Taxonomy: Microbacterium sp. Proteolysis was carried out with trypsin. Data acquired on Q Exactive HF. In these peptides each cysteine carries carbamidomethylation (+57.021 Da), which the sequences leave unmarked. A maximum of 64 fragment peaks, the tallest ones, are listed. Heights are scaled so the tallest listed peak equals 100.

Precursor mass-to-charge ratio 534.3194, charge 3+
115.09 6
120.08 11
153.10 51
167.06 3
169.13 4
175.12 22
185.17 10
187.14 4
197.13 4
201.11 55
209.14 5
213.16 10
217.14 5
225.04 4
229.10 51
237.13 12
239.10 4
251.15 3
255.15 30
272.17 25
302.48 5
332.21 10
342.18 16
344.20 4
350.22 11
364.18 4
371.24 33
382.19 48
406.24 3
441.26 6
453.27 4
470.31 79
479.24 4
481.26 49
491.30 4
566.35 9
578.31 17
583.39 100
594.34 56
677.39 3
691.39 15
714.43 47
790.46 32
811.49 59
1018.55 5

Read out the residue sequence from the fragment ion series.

The precursor appears at m/z 534.3194 with charge 3+; its neutral mass is 1599.936 Da.

y-ion ladder, read starting at the C-terminus, from H2O plus a proton (19.018):
y1 175.12: +156.10 = R
y2 272.17: +97.05 = P
y3 371.24: +99.07 = V
y4 470.31: +99.07 = V
y5 583.39: +113.08 = L/I
y6 714.43: +131.04 = M
y7 811.49: +97.06 = P
The whole peptide (MH+) lies 789.45 above the last y ion, matching an unresolved gap

b series, reading in from the N-terminus, initial value a proton (1.007):
b(n) 382.19: +381.18 = an unresolved gap
b(n) 481.26: +99.07 = V
b(n) 594.34: +113.08 = L/I
b(n) 691.39: +97.05 = P
b(n) 790.46: +99.07 = V
b(n) 1018.55: +228.09 = perhaps M + P, or N + N (order unknown)

Together the steps give <381.18>VLPVPMLVVPR, with each open stretch written as its mass. Leu and Ile weigh the same, so both are written L.

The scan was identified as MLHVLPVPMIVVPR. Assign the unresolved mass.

MLH weighs 381.183, for the gap of 381.18.
Its calculated mass is 1599.936 Da, and the precursor gives 1599.936.

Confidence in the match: high
Annotated peaks:
y1	175.12
y2	272.17
y3	371.24
y4	470.31
y5	583.39
y6	714.43
y7	811.49
b3	382.19
b4	481.26
b5	594.34
b6	691.39
b7	790.46
b9	1018.55
y2-NH3	255.15
b3-H2O	364.18
a2	217.14
a4	453.27
a5	566.35
int. PV-CO	169.13
int. VL-CO	185.17
int. PV	197.13
int. PM-CO	201.11
int. HV-CO	209.14
int. VL	213.16
int. PM	229.10
int. HV	237.13
int. LH	251.15
int. PMI	342.18
int. MIV	344.20
int. LHV	350.22